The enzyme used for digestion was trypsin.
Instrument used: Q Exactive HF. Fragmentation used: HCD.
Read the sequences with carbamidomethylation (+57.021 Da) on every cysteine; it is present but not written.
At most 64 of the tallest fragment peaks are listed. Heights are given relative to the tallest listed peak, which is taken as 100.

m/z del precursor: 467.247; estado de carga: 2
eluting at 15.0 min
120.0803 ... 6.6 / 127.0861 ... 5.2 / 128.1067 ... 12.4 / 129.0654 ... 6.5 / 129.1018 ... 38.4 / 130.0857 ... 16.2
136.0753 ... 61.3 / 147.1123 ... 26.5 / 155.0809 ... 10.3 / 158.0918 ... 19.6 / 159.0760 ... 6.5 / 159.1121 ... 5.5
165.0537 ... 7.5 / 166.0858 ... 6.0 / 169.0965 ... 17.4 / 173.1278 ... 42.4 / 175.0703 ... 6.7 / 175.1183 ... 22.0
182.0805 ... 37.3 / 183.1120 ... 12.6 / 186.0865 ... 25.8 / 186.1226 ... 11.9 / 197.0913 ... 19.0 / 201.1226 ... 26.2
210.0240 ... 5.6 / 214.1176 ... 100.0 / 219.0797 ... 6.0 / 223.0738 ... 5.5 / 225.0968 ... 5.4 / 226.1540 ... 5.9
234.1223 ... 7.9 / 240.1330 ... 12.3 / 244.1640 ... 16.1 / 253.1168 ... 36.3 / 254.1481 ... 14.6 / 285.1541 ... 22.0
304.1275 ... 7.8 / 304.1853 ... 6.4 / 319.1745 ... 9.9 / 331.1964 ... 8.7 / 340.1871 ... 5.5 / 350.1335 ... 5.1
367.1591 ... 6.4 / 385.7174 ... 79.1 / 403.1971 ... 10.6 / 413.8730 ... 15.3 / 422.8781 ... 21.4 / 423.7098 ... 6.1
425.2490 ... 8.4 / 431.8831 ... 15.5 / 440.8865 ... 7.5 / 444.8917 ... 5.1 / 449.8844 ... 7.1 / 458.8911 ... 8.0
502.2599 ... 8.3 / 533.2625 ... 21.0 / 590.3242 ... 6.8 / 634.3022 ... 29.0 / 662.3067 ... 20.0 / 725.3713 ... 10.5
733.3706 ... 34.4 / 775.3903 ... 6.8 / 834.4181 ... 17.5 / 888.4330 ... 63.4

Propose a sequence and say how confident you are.
VTVTSDSPK (prob. 99%)

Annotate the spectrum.
173.1278 is a2, 129.1018 is y1-H2O, 733.3706 is y7, 634.3022 is y6, 147.1123 is y1, 201.1226 is b2, 834.4181 is y8, 130.0857 is y1-NH3, 244.1640 is y2, 183.1120 is b2-H2O, 331.1964 is y3, 226.1540 is y2-H2O

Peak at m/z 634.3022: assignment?
Peak m/z 634.3022 -> y6: the last 6 residues (TSDSPK), charge 1+.

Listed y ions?
y1, y2, y3, y6, y7 and y8.

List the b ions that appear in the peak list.
b2.

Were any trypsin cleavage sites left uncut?
No.